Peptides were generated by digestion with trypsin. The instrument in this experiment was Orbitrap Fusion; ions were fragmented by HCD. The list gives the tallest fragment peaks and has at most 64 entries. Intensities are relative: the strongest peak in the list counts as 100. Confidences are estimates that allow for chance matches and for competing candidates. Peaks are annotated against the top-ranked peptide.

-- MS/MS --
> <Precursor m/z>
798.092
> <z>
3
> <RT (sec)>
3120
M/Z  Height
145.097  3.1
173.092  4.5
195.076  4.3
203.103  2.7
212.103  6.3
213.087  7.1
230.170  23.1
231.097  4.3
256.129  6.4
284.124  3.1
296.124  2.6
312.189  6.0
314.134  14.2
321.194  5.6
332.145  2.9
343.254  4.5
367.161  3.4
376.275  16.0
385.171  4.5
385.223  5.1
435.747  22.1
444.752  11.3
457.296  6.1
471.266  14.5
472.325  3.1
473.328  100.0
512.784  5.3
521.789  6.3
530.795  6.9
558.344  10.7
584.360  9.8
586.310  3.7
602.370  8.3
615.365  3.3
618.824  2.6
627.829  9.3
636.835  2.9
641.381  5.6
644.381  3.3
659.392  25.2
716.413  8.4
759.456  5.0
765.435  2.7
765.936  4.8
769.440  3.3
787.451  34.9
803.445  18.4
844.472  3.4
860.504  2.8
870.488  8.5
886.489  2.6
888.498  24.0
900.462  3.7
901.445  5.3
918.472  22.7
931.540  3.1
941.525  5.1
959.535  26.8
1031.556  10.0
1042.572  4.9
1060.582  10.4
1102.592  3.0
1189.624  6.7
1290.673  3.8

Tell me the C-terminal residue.
Lysine (K).

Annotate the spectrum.
376.275 y(1) +K(tmt), 473.328 y(2) +P, 602.370 y(3) +E, 716.413 y(4) +N, 803.445 y(5) +S, 918.472 y(6) +D, 1031.556 y(7) +I, 1102.592 y(8) +A, 343.254 b(1) +(tmt)-L, 457.296 b(2) +N, 558.344 b(3) +T, 659.392 b(4) +T, 787.451 b(5) +Q, 888.498 b(6) +T, 959.535 b(7) +A, 1060.582 b(8) +T, 1189.624 b(9) +E, 1290.673 b(10) +T, 584.360 y(3)-H2O, 900.462 y(6)-H2O, 901.445 y(6)-NH3, 641.381 b(4)-H2O, 769.440 b(5)-H2O, 870.488 b(6)-H2O, 941.525 b(7)-H2O, 1042.572 b(8)-H2O, 759.456 a(5), 860.504 a(6), 931.540 a(7), 145.097 int(TA-CO), 173.092 int(TA), 203.103 int(TT), 213.087 int(TE-H2O), 231.097 int(TE), 314.134 int(TET-H2O), 332.145 int(TET), 230.170 whole tag

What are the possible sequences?
1. (tmt)-LNTTQTATETAIDSNEPK(tmt) [99%]

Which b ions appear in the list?
b1, b2, b3, b4, b5, b6, b7, b8, b9 and b10.

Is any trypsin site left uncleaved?
Zero missed sites.

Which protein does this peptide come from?
Widerborst, isoform H (wdb, A0A6F7R657), residues 165 to 182.